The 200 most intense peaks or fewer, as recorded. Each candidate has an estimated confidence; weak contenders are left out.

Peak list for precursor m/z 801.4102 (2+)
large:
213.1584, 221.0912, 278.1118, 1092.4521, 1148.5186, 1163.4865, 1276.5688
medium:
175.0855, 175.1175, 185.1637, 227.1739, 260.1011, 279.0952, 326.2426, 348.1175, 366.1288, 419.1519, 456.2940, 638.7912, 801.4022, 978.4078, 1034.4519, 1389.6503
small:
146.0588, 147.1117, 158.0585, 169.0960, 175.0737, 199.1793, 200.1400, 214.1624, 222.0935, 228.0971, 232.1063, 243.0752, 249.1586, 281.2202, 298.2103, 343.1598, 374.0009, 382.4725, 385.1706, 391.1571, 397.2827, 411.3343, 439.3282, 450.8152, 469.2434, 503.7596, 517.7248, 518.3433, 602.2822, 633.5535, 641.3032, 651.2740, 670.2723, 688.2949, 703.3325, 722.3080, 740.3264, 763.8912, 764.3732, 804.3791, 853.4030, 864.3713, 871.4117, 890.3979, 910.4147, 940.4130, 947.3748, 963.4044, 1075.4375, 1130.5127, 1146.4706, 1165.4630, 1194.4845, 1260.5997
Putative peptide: LVILANNC[+305.0682]PALR
Confidence: 90%
Chemical formula: C67H116N20O21S2; Monoisotopic mass: 1600.8065 Da; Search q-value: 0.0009; Protein's organism: Homo sapiens
Matched peaks:
ion	m/z
y1	175.1175
y4	456.2940
y5	864.3713
y6	978.4078
y7	1092.4521
y8	1163.4865
y9	1276.5688
y9^2	638.7912
y10	1389.6503
b2	213.1584
b3	326.2426
b4	439.3282
y7-17	1075.4375
y8-17	1146.4706
a2	185.1637
a4	411.3343
precursor^2	801.4022
int PA	169.0960
int IL-28	199.1793
int IL	227.1739
int ILA	298.2103
b2 isotope	214.1624

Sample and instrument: The material is from Homo sapiens. Experimental condition: strain: HCT116; material: cells; treatment: doxorubicin and biotin; dose: doxorubicin 1 µM; biotin 50 µM; time: 24 h; medium: McCoy's 5A with dialyzed FBS; extract: streptavidin enrichment of biotinylated proteins. The digesting enzyme was trypsin. Mass spectrometer: Q Exactive. Peaks come from MaxQuant's processed lists, in which most multiply charged fragments are given as 1+.